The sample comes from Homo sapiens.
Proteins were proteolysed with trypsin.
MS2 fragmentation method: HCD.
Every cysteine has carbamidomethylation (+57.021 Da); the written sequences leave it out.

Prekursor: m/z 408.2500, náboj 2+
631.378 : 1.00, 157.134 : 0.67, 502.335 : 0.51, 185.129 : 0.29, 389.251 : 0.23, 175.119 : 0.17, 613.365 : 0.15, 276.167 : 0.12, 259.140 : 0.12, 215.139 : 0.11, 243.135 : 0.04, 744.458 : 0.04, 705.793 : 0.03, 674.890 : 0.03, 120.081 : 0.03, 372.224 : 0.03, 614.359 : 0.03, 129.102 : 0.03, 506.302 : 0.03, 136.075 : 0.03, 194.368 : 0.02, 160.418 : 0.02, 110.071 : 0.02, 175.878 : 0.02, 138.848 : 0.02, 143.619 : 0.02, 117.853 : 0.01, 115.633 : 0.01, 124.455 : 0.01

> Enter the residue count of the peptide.
A total of 7 residues.

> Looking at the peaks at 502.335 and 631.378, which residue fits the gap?
Observed difference: 129.043. Matching residue: glutamine (Q) with deamidation. Residue mass: 129.043.

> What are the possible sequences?
  ALQ[+0.9840]LLTR, strong

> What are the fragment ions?
631.378 is y5+ | 157.134 is a2+ | 502.335 is y4+ | 185.129 is b2+ | 389.251 is y3+ | 175.119 is y1+ | 613.365 is y5-H2O+ | 276.167 is y2+ | 259.140 is y2-NH3+ | 215.139 is internal-LT | 243.135 is internal-LQ[+0.9840] | 744.458 is y6+ | 372.224 is y3-NH3+

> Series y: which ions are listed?
y1, y2, y3, y4, y5 and y6.

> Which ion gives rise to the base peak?
The peak at m/z 631.378 is the ion y5+, which here means the last 5 residues (QLLTR), charge 1+.

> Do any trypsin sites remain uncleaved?
It has none.